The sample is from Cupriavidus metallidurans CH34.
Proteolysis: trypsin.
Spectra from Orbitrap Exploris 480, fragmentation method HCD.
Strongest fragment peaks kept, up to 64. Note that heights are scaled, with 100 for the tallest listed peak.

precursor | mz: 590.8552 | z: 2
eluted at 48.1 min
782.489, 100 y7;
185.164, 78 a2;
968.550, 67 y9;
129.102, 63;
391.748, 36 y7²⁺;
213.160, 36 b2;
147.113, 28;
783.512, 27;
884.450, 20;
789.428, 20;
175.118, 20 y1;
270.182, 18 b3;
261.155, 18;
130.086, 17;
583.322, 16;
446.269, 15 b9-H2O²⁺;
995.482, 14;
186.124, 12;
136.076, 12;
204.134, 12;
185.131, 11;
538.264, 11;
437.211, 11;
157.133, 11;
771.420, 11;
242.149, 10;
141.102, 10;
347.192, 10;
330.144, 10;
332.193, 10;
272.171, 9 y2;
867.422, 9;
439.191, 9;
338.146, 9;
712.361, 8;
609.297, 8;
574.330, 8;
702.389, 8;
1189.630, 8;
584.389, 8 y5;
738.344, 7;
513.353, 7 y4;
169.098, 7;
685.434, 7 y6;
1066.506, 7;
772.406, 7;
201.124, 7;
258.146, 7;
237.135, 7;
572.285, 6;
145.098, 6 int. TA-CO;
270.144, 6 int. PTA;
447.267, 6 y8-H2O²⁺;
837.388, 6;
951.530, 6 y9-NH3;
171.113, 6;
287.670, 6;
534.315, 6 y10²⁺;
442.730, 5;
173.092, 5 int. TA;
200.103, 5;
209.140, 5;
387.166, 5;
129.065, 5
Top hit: LVGEPTALKPR
P(correct): 0.99
PTMs: none
Error: -1.4 ppm
Share of listed intensity explained: 45%
Backbone bonds with an ion: 9 of 10
Protein: Carboxymethylenebutenolidase (Dienelactone hydrolase) (Rmet_2622, Q1LK27)
Order not fixed by the main ion series: L8-K9